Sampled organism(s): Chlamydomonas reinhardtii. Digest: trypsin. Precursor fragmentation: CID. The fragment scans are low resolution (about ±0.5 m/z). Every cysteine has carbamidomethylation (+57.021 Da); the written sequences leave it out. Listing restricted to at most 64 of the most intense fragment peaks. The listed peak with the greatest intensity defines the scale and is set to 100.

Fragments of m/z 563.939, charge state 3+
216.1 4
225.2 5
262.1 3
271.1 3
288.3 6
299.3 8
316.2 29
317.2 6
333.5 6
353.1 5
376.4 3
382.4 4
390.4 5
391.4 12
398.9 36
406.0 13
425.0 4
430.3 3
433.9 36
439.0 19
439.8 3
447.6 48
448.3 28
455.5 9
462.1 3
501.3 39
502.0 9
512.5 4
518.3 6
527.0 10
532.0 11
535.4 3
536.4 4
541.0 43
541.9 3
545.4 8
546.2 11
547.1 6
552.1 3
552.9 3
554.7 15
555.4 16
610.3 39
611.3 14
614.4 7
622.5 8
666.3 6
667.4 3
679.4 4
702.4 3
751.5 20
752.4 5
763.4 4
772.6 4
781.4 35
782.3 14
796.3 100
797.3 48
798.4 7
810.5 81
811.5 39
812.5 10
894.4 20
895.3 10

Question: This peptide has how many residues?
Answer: Its length is 13 residues.

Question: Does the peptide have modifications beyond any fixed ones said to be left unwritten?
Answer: None.

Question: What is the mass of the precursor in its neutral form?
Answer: The neutral mass is 1688.795 Da, from (m/z − 1.00728) × 3.

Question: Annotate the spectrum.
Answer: y4+ at 610.3, y5+ at 796.3, y5++ at 398.9, y6++ at 455.5, b6+ at 666.3, b7+ at 781.4, b7++ at 391.4, b8+ at 894.4, b8++ at 447.6, b9++ at 541.0, b10++ at 622.5, b11++ at 679.4, b12++ at 772.6, y2-NH3+ at 316.2, b9-H2O++ at 532.0, y4+ 13C at 611.3, b6+ 13C at 667.4, b7+ 13C at 782.3, y5+ 13C at 797.3, b8+ 13C at 895.3

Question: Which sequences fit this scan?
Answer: LHTEGQDIWYNWK
Match probability: 99%
Other contenders: nothing close